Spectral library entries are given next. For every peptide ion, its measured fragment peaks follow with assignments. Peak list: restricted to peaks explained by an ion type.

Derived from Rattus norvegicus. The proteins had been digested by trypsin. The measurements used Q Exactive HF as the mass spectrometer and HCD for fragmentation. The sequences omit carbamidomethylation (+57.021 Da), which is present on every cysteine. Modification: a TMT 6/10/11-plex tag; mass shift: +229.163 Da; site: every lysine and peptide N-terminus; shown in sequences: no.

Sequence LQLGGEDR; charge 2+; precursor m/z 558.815
> 101.071 8 immonium Q
> 102.056 8 immonium E
> 112.087 14 immonium R-NH3
> 158.092 17 y1-NH3
> 175.119 100 y1
> 230.171 93 whole tag
> 273.119 8 y2-NH3
> 290.146 36 y2
> 315.261 13 a1
> 343.254 20 b1
> 471.315 19 b2
> 533.232 6 y5
> 549.815 9 parent-H2O++
> 584.401 8 b3
> 641.418 7 b4
> 646.315 8 y6
> 698.437 7 b5
> 774.368 12 y7
> 799.482 8 a6
> 827.483 24 b6
> 942.507 25 b7
Conf.: 99%

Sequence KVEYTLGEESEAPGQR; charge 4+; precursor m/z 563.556
> 102.056 57 immonium E
> 136.075 21 immonium Y
> 158.092 14 y1-NH3
> 175.119 60 y1
> 229.131 35 y4++
> 230.171 50 whole tag
> 360.196 13 y3
> 457.253 100 y4
> 528.289 44 y5
> 540.331 41 b5++
> 596.868 33 b6++
> 625.381 39 b7++
> 657.327 14 y6
> 689.905 58 b8++
> 744.356 16 y7
> 754.415 27 b9++
> 788.939 22 b10-H2O++
> 797.933 13 b10++
Conf.: 99%

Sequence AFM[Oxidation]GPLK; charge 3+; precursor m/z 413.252
> 120.081 20 immonium F
> 155.081 9 internal GP
> 183.150 9 internal PL-CO
> 211.144 3 internal PL
> 230.171 36 whole tag
> 245.186 3 y2++
> 273.212 8 a1
> 293.711 12 y3++
> 301.208 68 b1
> 359.250 2 y1-NH3
> 376.276 100 y1
> 391.916 6 parent-CH4SO+++
> 420.282 10 a2
> 448.277 88 b2
> 489.361 56 y2
> 531.315 6 b3-CH4SO
> 586.414 21 y3
> 588.335 21 b4-CH4SO
> 595.311 10 b3
> 624.340 4 a4
> 643.435 22 y4
> 652.334 37 b4
Conf.: 99%

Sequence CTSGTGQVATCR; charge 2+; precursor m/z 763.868
> 175.119 86 y1
> 230.171 100 whole tag
> 318.124 50 y2-NH3
> 335.151 15 y2
> 362.208 23 a1
> 390.202 61 b1
> 419.173 21 y3-NH3
> 490.208 16 y4-NH3
> 491.253 32 b2
> 635.305 21 b4
> 754.863 30 parent-H2O++
> 755.365 48 parent-NH3++
> 791.386 27 y7
> 921.432 48 b7
> 1020.501 39 b8
> 1036.484 40 y10
> 1091.538 27 b9
> 1137.540 53 y11
> 1352.611 19 b11
Conf.: 99%